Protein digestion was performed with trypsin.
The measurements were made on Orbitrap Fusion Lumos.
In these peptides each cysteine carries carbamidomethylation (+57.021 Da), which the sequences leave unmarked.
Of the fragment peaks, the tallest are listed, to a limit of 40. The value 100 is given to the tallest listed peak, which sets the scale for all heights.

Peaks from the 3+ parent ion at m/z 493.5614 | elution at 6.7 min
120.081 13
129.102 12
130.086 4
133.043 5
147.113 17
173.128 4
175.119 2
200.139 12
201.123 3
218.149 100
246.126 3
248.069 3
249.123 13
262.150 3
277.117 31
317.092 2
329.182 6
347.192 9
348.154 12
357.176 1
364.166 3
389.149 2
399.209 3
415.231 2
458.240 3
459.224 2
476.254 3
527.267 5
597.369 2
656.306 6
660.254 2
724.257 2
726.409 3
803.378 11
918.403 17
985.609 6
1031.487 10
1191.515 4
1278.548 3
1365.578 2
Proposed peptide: ISSCLDFEQHSR
Certainty: 0.99
PTMs: only the fixed ones
Molecular formula: C61H95N19O22S
Monoisotopic mass: 1477.6620 Da
Mass error: +0.3 ppm
Explained intensity: 27%
Cleavages seen: 11 of 11
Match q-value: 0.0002
Observed mass: 1477.662 Da
Stretches of unproven order: none
Assignments: 175.119 y1, 262.150 y2, 399.209 y3, 527.267 y4, 656.306 y5, 803.378 y6, 918.403 y7, 1031.487 y8, 1191.515 y9, 1278.548 y10, 1365.578 y11, 201.123 b2, 173.128 a2, 389.149 internal CLD, 120.081 Imm-F, 133.043 Imm-C(cam)